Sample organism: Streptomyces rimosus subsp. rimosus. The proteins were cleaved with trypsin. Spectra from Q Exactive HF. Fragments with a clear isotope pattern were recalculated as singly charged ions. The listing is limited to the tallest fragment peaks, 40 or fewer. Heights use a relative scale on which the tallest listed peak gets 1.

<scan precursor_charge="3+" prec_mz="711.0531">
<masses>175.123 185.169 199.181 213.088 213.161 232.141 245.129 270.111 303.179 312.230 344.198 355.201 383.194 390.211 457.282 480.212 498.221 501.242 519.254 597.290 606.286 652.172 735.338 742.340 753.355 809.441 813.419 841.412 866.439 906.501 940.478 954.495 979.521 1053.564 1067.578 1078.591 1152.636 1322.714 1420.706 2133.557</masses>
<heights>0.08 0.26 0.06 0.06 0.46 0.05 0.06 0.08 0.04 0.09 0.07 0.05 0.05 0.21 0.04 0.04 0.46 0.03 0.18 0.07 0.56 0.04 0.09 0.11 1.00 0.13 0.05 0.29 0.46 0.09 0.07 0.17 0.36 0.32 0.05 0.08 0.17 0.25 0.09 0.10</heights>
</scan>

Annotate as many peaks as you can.
232.141: y2
303.179: y3
390.211: y4
519.254: y5
606.286: y6
753.355: y7
866.439: y8
979.521: y9
1078.591: y10
1322.714: y12
213.161: b2
312.230: b3
809.441: b8
906.501: b9
1053.564: b10
1152.636: b11
501.242: y5-18
735.338: y7-18
1420.706: y13-17
213.088: internal PD
245.129: internal PF
270.111: internal PDG
344.198: internal PFV
383.194: internal PDGL
457.282: internal PFVL
498.221: internal PDGLD

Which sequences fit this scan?
IVVPDGLDPFVLLFSESAGR
Assignment confidence: 0.99
Competing matches: n/a

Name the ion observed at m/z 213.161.
The signal at m/z 213.161 corresponds to b2, namely the first 2 residues (IV), charge 1+.

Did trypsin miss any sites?
None.

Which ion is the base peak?
m/z 753.355 is y7: the last 7 residues (FSESAGR), charge 1+.